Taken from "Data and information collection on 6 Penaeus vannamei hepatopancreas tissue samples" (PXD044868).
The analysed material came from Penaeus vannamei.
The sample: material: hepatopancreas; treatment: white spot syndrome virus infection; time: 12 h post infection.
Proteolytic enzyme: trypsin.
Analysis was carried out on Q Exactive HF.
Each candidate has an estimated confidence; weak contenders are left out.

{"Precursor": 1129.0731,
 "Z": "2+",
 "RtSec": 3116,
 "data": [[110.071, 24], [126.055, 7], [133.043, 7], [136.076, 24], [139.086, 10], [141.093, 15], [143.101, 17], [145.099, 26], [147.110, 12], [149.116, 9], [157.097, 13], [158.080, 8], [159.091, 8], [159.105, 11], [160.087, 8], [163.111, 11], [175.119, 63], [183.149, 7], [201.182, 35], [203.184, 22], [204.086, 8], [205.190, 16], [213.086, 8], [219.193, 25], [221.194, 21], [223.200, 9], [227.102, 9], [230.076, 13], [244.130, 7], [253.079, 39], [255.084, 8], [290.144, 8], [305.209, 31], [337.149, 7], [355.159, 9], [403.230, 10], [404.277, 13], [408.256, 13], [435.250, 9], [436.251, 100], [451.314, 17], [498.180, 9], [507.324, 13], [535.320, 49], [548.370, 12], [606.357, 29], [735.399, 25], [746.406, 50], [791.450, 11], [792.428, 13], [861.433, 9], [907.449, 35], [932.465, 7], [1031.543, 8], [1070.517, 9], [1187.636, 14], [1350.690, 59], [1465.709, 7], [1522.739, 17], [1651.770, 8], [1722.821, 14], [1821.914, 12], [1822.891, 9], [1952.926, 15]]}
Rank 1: (+304.21)-MVAEGN(+0.98)YGVVADTLEIDR
How sure: near certain
Also possible: n/a
PTMs: an iTRAQ 8-plex tag on the N-terminus and deamidation on N6
Elemental formula: C90[13C]7H157N24[15N]O34S
Precursor mass error: +2.9 ppm
Explained intensity: 53%
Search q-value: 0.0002
From protein: Solute carrier family 46 member 3 (C7M84_025547, A0A3R7QK01)
Residues: 15-32
Protein's organism: Penaeus vannamei
Neutral mass: 2256.132 Da
Residues whose order the peaks leave open: G8-V9, T13-E15
Annotated peaks: y1 at 175.119, y2 at 290.144, y3 at 403.230, y6 at 746.406, y7 at 861.433, y8 at 932.465, y9 at 1031.543, y11 at 1187.636, y12 at 1350.690, y13 at 1465.709, y14 at 1522.739, y15 at 1651.770, y16 at 1722.821, y17 at 1821.914, b1 at 436.251, b2 at 535.320, b3 at 606.357, b4 at 735.399, b5 at 792.428, b6 at 907.449, b7 at 1070.517, a1 at 408.256, a2 at 507.324, internal GV at 157.097, imm Y at 136.076